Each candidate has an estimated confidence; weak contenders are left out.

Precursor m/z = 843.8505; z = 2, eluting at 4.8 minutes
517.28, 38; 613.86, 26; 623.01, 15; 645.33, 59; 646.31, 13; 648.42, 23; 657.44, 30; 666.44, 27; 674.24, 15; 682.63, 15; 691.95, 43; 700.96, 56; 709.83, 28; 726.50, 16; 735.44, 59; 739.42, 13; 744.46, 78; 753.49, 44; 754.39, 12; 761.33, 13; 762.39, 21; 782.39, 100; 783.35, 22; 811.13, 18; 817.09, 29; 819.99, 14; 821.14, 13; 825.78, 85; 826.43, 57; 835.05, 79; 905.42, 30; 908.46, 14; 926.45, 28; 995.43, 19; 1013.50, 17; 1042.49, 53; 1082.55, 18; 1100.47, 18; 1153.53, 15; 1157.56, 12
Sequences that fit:
1. SSRGEQHGSSSGSSSSY | near certain
PTMs: none; Precursor mass error: -0.8 ppm; Explained intensity: 52%; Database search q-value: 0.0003; Observed mass: 1685.686 Da; Termini: one end was not made by the enzyme
Annotation: b5 at 517.28; b13^2 at 623.01; b6 at 645.33; b6+i at 646.31; b14^2 at 666.44; y7 at 674.24; b15^2 at 709.83; b16^2 at 753.49; y8 at 761.33; b7 at 782.39; b7+i at 783.35; precursor-18^2 at 835.05; y10 at 905.42; b9-18 at 908.46; b9 at 926.45; b10-18 at 995.43; b10 at 1013.50; y11 at 1042.49; b11-18 at 1082.55; b11 at 1100.47; b12 at 1157.56

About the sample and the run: The sample under study is from Homo sapiens. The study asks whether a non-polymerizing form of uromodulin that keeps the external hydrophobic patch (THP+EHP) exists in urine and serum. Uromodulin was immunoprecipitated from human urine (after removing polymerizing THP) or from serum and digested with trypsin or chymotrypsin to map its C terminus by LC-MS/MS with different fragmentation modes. Recorded for this sample: method: Orbitrap Fusion Lumos, chymotrypsin digest, CID. Enzyme: chymotrypsin. Fragmentation type: CID. Expect fragment mass errors of up to 0.5 m/z.